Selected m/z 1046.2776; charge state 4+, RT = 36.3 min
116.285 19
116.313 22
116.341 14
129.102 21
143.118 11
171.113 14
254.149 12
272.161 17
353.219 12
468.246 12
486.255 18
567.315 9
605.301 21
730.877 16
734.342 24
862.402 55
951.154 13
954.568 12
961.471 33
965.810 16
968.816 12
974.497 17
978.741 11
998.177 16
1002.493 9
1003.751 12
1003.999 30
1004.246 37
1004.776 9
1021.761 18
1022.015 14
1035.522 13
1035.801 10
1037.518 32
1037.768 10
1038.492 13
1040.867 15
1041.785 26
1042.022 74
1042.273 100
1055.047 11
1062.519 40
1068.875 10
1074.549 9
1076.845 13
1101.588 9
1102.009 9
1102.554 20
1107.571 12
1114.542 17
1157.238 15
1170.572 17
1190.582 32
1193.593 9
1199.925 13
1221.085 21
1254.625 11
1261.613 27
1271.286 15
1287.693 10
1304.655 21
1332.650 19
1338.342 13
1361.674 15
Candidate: VATVDVQKLFADYYKTHEAQAEVDKAAQTVQETNNTR
Probability correct: 99%
Modifications: none
Precursor error: +3.5 ppm
Matched intensity: 76%
Cleavages seen: 22 of 36
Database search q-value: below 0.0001
Species: Akkermansia muciniphila
Observed mass: 4181.081 Da
Stretches of unproven order: V1-A2, F10-D12, Y13-K15, H17-E18, A19-E22, V23-D24, T33-R37
What each peak is: 143.12 (a(2)), 171.11 (b(2)), 254.15 (b(3)-H2O), 272.16 (b(3)), 353.22 (b(4)-H2O), 468.25 (b(5)-H2O), 486.26 (b(5)), 567.32 (b(6)-H2O), 605.30 (y(5)), 730.88 (y(13) 2+), 734.34 (y(6)), 862.40 (y(7)), 954.57 (b(9)), 961.47 (y(8)), 965.81 (y(25) 3+), 974.50 (b(26) 3+), 998.18 (b(27) 3+), 1003.75 (y(35) 4+), 1004.00 (y(35) 4+ M+1), 1004.25 (y(35) 4+ M+2), 1037.52 (y(19) 2+), 1040.87 (b(28) 3+), 1041.79 (precursor-H2O 4+), 1042.02 (precursor-NH3 4+), 1042.27 (precursor-NH3 4+ M+1), 1055.05 (b(18) 2+), 1062.52 (y(9)), 1074.55 (b(29) 3+), 1076.85 (y(28) 3+), 1107.57 (b(30) 3+), 1114.54 (y(29) 3+), 1157.24 (y(30) 3+), 1170.57 (y(21) 2+), 1190.58 (y(10)), 1199.93 (y(31) 3+), 1221.09 (y(22) 2+), 1254.63 (b(22) 2+), 1261.61 (y(11)), 1271.29 (y(33) 3+), 1287.69 (b(12)), 1332.65 (y(12)), 1361.67 (b(24) 2+)

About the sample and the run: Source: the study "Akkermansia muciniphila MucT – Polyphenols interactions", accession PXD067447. The sample was prepared from Akkermansia muciniphila ATCC BAA-835. Recorded for this sample: strain: MucT (ATCC BAA-835); material: cells; medium: basal medium; treatment: vehicle control; time: 12 h. Proteins were digested with trypsin. Precursors were fragmented using HCD; instrument: Orbitrap Exploris 480.